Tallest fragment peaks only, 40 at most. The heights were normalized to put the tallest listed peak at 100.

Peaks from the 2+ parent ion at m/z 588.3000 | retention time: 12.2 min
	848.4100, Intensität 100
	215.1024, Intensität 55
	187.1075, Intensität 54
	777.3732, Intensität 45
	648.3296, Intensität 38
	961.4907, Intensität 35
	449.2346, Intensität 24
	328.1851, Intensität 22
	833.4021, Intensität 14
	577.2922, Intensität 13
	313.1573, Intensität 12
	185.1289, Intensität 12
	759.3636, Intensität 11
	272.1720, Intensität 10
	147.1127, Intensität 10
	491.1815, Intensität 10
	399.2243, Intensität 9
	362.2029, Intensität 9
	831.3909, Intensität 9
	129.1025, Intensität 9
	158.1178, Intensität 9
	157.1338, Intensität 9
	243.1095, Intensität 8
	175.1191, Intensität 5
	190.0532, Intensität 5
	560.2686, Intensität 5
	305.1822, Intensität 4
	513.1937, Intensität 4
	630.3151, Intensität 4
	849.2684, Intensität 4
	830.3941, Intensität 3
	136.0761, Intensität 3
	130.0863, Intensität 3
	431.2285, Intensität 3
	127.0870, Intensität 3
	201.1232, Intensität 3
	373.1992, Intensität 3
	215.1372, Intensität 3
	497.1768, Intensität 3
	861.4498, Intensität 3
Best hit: DVIAQ[Deamidated]AQSGTGK 0.99
Bonds covered: 9 of 11
Measured neutral mass: 1174.585 Da
Fragment assignments: 129.1025 y(1)-H2O; 130.0863 y(1)-NH3; 147.1127 y(1); 157.1338 IA-CO internal; 185.1289 IA internal; 187.1075 a(2); 215.1024 b(2); 305.1822 y(3); 328.1851 b(3); 362.2029 y(4); 399.2243 b(4); 431.2285 y(5)-H2O; 449.2346 y(5); 560.2686 y(6)-NH3; 577.2922 y(6); 630.3151 y(7)-H2O; 648.3296 y(7); 759.3636 y(8)-H2O; 777.3732 y(8); 830.3941 y(9)-H2O; 831.3909 y(9)-NH3; 848.4100 y(9); 961.4907 y(10)

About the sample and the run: The sample derives from Homo sapiens. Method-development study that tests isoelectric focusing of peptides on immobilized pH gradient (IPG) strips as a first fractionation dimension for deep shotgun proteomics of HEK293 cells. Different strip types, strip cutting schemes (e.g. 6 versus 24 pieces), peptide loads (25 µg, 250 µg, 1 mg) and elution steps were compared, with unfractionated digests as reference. Recorded for this sample: run type: fraction series; strain: HEK293; material: cells; fraction: 03. The fragments were produced by HCD.